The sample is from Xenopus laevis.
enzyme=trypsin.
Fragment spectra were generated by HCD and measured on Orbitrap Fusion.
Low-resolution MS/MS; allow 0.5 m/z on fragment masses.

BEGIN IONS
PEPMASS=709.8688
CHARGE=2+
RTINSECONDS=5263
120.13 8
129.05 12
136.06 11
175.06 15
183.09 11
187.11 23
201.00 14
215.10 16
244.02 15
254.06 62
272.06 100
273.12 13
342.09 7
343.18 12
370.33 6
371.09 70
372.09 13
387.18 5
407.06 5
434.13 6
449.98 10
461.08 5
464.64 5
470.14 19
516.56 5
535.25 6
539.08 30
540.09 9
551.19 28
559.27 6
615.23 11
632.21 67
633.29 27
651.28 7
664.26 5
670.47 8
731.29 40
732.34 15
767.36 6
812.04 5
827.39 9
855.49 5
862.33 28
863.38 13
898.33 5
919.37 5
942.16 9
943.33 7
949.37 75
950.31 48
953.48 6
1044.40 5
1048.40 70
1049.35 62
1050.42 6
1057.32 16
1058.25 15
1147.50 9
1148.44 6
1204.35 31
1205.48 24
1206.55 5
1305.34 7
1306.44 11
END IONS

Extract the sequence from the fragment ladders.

The precursor has m/z 709.8688 and charge 2+, which gives a neutral mass of 1417.723 Da.

From the C-terminus, the y series, with water plus one proton (19.018) as its origin:
y1 175.06: +156.04 = R
y(n) 434.13: +259.07 = possibly C + R, or K/Q + M (order not shown)
y(n) 535.25: +101.12 = T
y(n) 632.21: +96.96 = P
y(n) 731.29: +99.08 = V
y(n) 862.33: +131.04 = M
y(n) 949.37: +87.04 = S
y(n) 1048.40: +99.03 = V
y(n) 1147.50: +99.10 = V
MH+ exceeds the last y ion by 271.23, corresponding to possibly D + R (order not shown)

The b-ion series, read from the N-terminus, with a start of 1.007 (one proton):
b2 201.00: +199.99 = possibly A + E, or C + P, or L/I + S, or T + V (order not shown)
b3 272.06: +71.06 = A
b4 371.09: +99.03 = V
b5 470.14: +99.05 = V

Sequence with mass gaps: [199.99]AVVSMVPT[259.07]R.

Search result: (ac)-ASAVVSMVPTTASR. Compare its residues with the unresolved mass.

199.99 Da is (ac)-AS, whose residues add up to 200.080.
259.07 Da is TAS, whose residues add up to 259.117.
Peptide mass: 1417.724 Da (calculated).

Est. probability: 99%
Matched peaks:
ion	m/z
y1	175.06
b2-H2O	183.09
b2	201.00
a3 or y2-H2O	244.02
b3-H2O	254.06
b3	272.06
a4	343.18
b4	371.09
b4 iso1	372.09
y4	434.13
b5	470.14
y5	535.25
b6-H2O	539.08
b6-H2O iso1	540.09
y6-NH3	615.23
y6	632.21
y6 iso1	633.29
y7	731.29
y7 iso1	732.34
y8	862.33
y8 iso1	863.38
y9	949.37
y9 iso1	950.31
y10	1048.40
y11	1147.50
y11 iso1	1148.44